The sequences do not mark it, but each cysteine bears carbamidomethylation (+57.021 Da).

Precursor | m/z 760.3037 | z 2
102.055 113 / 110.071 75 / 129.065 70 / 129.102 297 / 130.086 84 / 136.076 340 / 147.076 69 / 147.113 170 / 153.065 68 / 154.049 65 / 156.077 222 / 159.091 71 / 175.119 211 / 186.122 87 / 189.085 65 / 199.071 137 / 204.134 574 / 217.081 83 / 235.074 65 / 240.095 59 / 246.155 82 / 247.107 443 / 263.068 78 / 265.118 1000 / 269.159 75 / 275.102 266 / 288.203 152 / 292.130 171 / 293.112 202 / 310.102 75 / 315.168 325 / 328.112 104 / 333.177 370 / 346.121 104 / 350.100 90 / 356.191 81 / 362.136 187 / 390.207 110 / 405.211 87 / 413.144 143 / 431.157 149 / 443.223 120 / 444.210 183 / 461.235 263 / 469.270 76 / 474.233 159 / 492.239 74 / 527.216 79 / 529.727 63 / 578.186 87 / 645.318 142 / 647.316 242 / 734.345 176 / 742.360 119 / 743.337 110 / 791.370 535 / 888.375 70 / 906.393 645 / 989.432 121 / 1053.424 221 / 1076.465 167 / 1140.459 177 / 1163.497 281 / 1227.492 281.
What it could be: {"EYSSM[Oxidation]DGSWQEGK": "99%"}
Chemical formula: C63H90N16O26S; Calculated mass: 1518.5933 Da; Precursor error: -0.3 ppm; Bonds covered: 11 of 12; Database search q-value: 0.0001; Protein match: Sphingosine-1-phosphate lyase 1 (Sgpl1, Q8R0X7); Position in protein: 132-144; Taxon: Mus musculus; Order not fixed by the main ion series: E1-Y2
Ion assignments: y1 +K at 147.11, y2 +G at 204.13, y3 +E at 333.18, y4 +Q at 461.24, y5 +W at 647.32, y6 +S at 734.35, y7 +G at 791.37, y8 +D at 906.39, y9 +M[Oxidation] at 1053.42, y9^2 at 527.22, y10 +S at 1140.46, y11 +S at 1227.49, b2 +EY at 293.11, y1-H2O at 129.10, y1-NH3 at 130.09, y2-H2O at 186.12, y3-H2O at 315.17, y4-H2O at 443.22, y4-NH3 at 444.21, y8-H2O at 888.38, y9-CH4SO at 989.43, y10-CH4SO at 1076.47, y11-CH4SO at 1163.50, b2-H2O at 275.10, b3-H2O at 362.14, a1 at 102.06, a2 at 265.12, internal-SM[Oxidation] at 235.07, internal-M[Oxidation]D at 263.07, internal-SM[Oxidation]D at 350.10, imm Y at 136.08, imm W at 159.09

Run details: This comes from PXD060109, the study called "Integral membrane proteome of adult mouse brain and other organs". The sample under study is from Mus musculus. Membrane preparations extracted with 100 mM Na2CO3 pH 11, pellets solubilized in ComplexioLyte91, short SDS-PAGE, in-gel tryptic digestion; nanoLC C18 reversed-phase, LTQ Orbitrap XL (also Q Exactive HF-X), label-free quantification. Sample details: genotype: wild type; material: intestine; extract: integral membrane fraction (carbonate-extracted); time: adult. Peptides were produced with trypsin as the protease.